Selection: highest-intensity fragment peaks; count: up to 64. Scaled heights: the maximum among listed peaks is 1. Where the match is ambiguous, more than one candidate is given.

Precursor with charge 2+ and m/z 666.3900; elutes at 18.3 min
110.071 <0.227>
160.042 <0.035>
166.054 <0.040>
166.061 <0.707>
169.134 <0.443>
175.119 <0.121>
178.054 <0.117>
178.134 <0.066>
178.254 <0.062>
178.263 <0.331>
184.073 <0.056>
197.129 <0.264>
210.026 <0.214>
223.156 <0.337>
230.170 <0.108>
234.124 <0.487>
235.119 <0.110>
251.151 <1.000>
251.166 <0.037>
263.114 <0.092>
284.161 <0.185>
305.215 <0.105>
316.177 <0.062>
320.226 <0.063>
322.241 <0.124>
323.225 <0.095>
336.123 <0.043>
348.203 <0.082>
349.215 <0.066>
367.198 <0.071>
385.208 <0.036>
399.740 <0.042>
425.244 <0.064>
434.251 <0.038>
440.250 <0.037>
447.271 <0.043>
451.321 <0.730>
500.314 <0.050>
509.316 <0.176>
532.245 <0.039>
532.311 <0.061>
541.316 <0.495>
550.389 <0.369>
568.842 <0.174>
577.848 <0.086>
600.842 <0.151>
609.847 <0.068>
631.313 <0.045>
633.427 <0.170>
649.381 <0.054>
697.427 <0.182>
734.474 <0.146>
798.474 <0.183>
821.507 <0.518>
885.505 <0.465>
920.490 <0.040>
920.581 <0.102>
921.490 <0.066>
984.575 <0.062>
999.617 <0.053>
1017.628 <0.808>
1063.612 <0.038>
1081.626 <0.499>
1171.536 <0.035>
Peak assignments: 451.321 = y1 | 550.389 = y2 | 697.427 = y3 | 798.474 = y4 | 399.740 = y4++ | 885.505 = y5 | 984.575 = y6 | 1081.626 = y7 | 541.316 = y7++ | 609.847 = y8++ | 251.151 = b2 | 348.203 = b3 | 447.271 = b4 | 633.427 = y3-CH4SO | 734.474 = y4-CH4SO | 821.507 = y5-CH4SO | 434.251 = y5-H2O++ | 920.581 = y6-CH4SO | 1017.628 = y7-CH4SO | 1063.612 = y7-H2O | 509.316 = y7-CH4SO++ | 532.311 = y7-H2O++ | 577.848 = y8-CH4SO++ | 600.842 = y8-H2O++ | 223.156 = a2 | 169.134 = int. PV-CO | 197.129 = int. PV | 235.119 = int. HP | 284.161 = int. PVS | 336.123 = int. STM[+15.9949] | 385.208 = int. PVST | 532.245 = int. PVSTM[+15.9949] | 631.313 = int. PVSTM[+15.9949]V | 110.071 = H immonium | 305.215 = tag ion
Likeliest peptide: IHPVSTM[+15.9949]VK[+304.2071] (prob. 0.99)
Modifications: oxidation on M7 and a TMTpro tag on K9
Elemental formula: C53[13C]7H103N13[15N]2O16S
Calculated monoisotopic mass: 1330.7603 Da
Error: +3.8 ppm
Explained intensity: 70%
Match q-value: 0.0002
Protein: L-lactate dehydrogenase B chain (Ldhb, P16125)
Protein positions: 271-279
Taxon: Mus musculus

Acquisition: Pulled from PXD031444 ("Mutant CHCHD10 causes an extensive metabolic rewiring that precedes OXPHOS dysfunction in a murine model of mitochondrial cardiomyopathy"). Sample origin: Mus musculus. Recorded for this sample: material: heart. Enzyme: trypsin. These are HCD spectra acquired on Orbitrap Fusion Lumos.